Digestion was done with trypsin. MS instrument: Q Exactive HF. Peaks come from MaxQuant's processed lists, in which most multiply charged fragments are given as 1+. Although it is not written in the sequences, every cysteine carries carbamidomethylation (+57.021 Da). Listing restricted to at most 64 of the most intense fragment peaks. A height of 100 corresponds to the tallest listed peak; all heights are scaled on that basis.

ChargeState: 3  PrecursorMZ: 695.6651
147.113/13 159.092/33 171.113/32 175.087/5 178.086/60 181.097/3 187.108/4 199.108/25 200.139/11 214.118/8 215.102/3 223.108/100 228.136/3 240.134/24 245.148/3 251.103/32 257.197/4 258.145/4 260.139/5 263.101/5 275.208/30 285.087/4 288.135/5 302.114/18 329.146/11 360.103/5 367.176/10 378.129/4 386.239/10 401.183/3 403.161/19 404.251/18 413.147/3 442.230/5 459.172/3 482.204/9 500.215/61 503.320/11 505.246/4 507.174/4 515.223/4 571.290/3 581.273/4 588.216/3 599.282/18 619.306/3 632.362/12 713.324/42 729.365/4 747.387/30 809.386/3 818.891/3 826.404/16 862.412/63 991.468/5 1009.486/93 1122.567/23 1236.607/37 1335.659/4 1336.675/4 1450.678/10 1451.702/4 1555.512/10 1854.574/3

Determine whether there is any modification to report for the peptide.
No, none to report.

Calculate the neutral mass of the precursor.
The calculation (m/z − 1.00728) × 3 returns 2083.973 Da.

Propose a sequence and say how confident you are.
YSPTWDVNIFDDEVEKK (prob. 0.99)

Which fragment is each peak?
147.113 (y1) | 275.208 (y2) | 404.251 (y3) | 503.320 (y4) | 632.362 (y5) | 747.387 (y6) | 862.412 (y7) | 1009.486 (y8) | 505.246 (y8²⁺) | 1122.567 (y9) | 1236.607 (y10) | 818.891 (y13²⁺) | 251.103 (b2) | 257.197 (y2-H2O) | 386.239 (y3-H2O) | 991.468 (y8-H2O) | 223.108 (a2) | 171.113 (int. PT-CO) | 181.097 (int. PT-H2O) | 187.108 (int. DV-CO) | 199.108 (int. PT) | 200.139 (int. NI-CO) | 214.118 (int. VN) | 215.102 (int. DV) | 228.136 (int. NI) | 240.134 (int. EK-H2O) | 258.145 (int. EK) | 260.139 (int. TW-CO) | 263.101 (int. FD) | 288.135 (int. TW) | 302.114 (int. WD) | 329.146 (int. DVN) | 360.103 (int. DDE) | 378.129 (int. FDD) | 401.183 (int. WDV) | 403.161 (int. TWD) | 442.230 (int. DVNI) | 459.172 (int. DDEV) | 500.215 (int. PTWD) | 507.174 (int. FDDE) | 515.223 (int. WDVN) | 599.282 (int. PTWDV) | 713.324 (int. PTWDVN) | 159.092 (imm(W))

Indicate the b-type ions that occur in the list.
b2.

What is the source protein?
NADP-dependent oxidoreductase domain-containing protein (VDGE_30692, A0A444RKT9), residues 306 to 322 (not unique: other genes encoding it, 1).

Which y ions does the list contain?
y1, y2, y3, y4, y5, y6, y7, y8, y9, y10 and y13.